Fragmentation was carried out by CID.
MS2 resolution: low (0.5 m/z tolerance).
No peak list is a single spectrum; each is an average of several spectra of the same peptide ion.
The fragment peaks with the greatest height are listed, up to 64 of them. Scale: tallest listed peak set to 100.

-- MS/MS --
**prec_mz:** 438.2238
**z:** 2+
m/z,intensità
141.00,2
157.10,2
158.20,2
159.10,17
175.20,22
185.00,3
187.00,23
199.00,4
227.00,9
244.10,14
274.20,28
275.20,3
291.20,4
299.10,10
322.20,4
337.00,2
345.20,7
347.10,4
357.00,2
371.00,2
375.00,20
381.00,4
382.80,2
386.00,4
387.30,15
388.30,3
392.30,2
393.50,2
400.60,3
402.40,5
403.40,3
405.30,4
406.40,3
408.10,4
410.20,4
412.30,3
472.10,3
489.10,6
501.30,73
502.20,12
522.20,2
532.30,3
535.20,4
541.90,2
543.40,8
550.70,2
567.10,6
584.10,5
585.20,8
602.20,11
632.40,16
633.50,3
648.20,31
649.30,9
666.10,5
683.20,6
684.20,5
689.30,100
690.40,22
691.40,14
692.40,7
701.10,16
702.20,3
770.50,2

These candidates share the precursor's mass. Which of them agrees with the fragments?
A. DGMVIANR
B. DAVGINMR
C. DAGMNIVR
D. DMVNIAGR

Candidate C, DAGMNIVR. The b and y ion matches total 4 for A, 6 for B, 14 for C and 3 for D.

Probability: 0.99
What each peak is: 157.10 y1-H2O; 159.10 a2; 175.20 y1; 187.00 b2; 227.00 b3-NH3; 244.10 b3; 274.20 y2; 347.10 a4; 357.00 b4-H2O; 375.00 b4; 387.30 y3; 388.30 y3 isotope; 472.10 b5-NH3; 489.10 b5; 501.30 y4; 502.20 y4 isotope; 585.20 b6-NH3; 602.20 b6; 632.40 y5; 633.50 y5 isotope; 683.20 b7-H2O; 689.30 y6; 690.40 y6 isotope